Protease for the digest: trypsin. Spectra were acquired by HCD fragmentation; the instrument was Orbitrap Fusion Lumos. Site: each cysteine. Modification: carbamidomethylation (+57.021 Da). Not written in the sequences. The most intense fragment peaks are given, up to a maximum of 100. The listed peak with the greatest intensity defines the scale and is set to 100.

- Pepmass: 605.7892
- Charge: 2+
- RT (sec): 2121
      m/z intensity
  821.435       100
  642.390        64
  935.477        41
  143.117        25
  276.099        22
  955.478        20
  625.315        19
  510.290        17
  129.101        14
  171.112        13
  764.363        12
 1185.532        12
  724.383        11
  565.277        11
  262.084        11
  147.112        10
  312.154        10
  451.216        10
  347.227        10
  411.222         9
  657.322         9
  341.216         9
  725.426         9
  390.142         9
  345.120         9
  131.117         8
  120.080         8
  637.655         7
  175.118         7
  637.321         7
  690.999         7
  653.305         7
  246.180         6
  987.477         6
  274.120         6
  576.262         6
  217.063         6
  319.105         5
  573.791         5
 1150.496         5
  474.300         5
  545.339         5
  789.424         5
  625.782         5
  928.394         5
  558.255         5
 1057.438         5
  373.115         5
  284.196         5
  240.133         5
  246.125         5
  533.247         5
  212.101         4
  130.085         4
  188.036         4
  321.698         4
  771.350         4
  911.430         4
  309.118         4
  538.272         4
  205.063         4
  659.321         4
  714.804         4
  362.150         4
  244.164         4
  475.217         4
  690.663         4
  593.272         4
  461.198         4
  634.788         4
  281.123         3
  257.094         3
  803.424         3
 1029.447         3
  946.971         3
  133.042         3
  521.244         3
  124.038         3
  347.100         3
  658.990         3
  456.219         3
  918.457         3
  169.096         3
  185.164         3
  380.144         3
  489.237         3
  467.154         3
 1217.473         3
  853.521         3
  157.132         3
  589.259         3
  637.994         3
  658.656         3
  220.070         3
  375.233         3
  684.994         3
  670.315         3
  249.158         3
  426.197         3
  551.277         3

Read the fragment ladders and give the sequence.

The precursor sits at m/z 605.7892 with charge 2+, so the neutral mass is 1209.564 Da.

From the C-terminus, the y series, with water plus one proton (19.018) as its origin:
y1 147.112: +128.094 = K
y2 246.180: +99.068 = V
y3 347.227: +101.047 = T
y4 510.290: +163.063 = Y
y5 625.315: +115.025 = D
y6 724.383: +99.068 = V
y7 821.435: +97.052 = P
y8 935.477: +114.042 = N
From the last y ion to the whole peptide (MH+): 275.09 = a gap (could be M(+15.99) + Q, in either order)

b series | from N-terminus | start H+ (1.007):
b(n) 276.099: +275.092 = a gap (could be M(+15.99) + Q, in either order)
b(n) 390.142: +114.043 = N

Sequence with mass gaps: <275.092>NPVDYTVK.

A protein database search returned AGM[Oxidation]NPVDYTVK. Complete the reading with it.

AGM[Oxidation] weighs 275.094, for the gap of 275.092.
Peptide mass: 1209.570 Da (calculated).

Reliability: 0.99
Assigned peaks:
| m/z | ion |
|---|---|
| 821.44 | y7 |
| 935.48 | y8 |
| 276.10 | b3 |
| 625.32 | y5 |
| 510.29 | y4 |
| 129.10 | y1-H2O |
| 724.38 | y6 |
| 147.11 | y1 |
| 312.15 | int(PVD) |
| 347.23 | y3 |
| 411.22 | y7++ |
| 390.14 | b4 |
| 246.18 | y2 |
| 576.26 | int(PVDYT) |
| 319.11 | int(GM[Oxidation]N) |
| 573.79 | prec-CH4SO++ |
| 373.12 | b4-NH3 |
| 533.25 | y9-NH3++ |
| 212.10 | b3-CH4SO |
| 130.09 | y1-NH3 |
| 362.15 | a4 |
| 475.22 | int(PVDY) |
| 803.42 | y7-H2O |
| 918.46 | y8-NH3 |
| 380.14 | int(DYT) |
| 426.20 | int(NPVD) |